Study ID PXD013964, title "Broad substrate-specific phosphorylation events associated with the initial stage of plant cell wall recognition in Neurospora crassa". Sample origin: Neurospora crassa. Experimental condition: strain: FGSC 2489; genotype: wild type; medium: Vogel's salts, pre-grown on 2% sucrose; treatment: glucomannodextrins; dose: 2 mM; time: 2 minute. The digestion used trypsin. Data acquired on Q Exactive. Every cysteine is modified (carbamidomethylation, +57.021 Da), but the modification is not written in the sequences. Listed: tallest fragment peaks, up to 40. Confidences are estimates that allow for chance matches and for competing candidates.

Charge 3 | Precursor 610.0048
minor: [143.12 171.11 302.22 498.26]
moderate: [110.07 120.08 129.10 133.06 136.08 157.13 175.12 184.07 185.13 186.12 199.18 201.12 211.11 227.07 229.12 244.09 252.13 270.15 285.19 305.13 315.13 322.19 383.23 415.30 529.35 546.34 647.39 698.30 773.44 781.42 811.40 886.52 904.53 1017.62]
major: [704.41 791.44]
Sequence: DQANPTALLLSGTMLLR(me)
Estimated probability: 55%
Could also be: something else, 45%
Ion assignments: 157.13 (int AL-CO) | 185.13 (int AL) | 201.12 (int LS) | 227.07 (b(2)-NH3) | 244.09 (b(2)) | 252.13 (int PTA-H2O) | 270.15 (int PTA) | 285.19 (y(2)-NH3) | 302.22 (y(2)) | 315.13 (b(3)) | 383.23 (int PTAL) | 415.30 (y(3)) | 546.34 (y(4)) | 647.39 (y(5)) | 698.30 (b(7)) | 704.41 (y(6)) | 773.44 (y(7)-H2O) | 791.44 (y(7)) | 811.40 (b(8)) | 886.52 (y(8)-H2O) | 904.53 (y(8)) | 1017.62 (y(9))